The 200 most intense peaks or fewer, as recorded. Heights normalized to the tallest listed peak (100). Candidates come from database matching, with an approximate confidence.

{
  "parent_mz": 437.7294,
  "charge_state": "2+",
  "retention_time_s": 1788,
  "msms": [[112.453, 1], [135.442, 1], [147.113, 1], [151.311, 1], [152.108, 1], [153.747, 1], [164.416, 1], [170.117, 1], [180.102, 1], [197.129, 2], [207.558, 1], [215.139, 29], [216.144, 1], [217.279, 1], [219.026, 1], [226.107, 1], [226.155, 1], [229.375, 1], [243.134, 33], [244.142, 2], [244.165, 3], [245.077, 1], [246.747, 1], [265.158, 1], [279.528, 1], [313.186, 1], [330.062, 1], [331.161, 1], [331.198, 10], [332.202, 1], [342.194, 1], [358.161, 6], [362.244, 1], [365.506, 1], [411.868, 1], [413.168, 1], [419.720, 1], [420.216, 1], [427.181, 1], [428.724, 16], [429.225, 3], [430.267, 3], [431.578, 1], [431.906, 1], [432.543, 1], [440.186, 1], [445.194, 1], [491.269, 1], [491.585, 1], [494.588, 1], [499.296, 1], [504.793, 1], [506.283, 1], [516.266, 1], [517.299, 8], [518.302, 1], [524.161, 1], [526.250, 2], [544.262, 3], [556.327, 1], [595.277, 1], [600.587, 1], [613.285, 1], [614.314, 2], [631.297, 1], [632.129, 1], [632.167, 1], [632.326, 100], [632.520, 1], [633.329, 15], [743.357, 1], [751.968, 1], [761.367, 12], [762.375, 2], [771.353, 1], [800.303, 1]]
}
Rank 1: LEDSVSPK, 0.99
PTMs: none
Formula: C37H63N9O15
Mass error: -0.1 ppm
Explained intensity: 91%
Bonds covered: 7 of 7
Measured neutral mass: 873.444 Da
Residues whose order the peaks leave open: none
Peak assignments:
y1 +K	147.113
y2 +P	244.165
y3 +S	331.198
y4 +V	430.267
y5 +S	517.299
y6 +D	632.326
y7 +E	761.367
b2 +LE	243.134
b3 +D	358.161
b4 +S	445.194
b5 +V	544.262
b6 +S	631.297
y2-H2O	226.155
y3-H2O	313.186
y6-H2O	614.314
y7-H2O	743.357
b4-H2O	427.181
b5-H2O	526.250
b6-H2O	613.285
a2	215.139
a5	516.266
prec-H2O++	428.724
int(ED)	245.077
a2 M+1	216.144
y3 M+1	332.202
prec-H2O++ M+1	429.225
y5 M+1	518.302
y6 M+1	633.329
y7 M+1	762.375

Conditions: The sample comes from Homo sapiens. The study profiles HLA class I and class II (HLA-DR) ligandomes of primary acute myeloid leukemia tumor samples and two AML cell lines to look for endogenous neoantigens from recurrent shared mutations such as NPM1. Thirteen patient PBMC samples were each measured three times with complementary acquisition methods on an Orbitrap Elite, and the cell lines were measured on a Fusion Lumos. Conditions of this sample: material: peripheral blood mononuclear cells; clinical group: acute myeloid leukemia; extract: HLA-bound peptides (immunoprecipitation). Sample preparation did not include digestion with a protease. Peptide fragmentation: CID.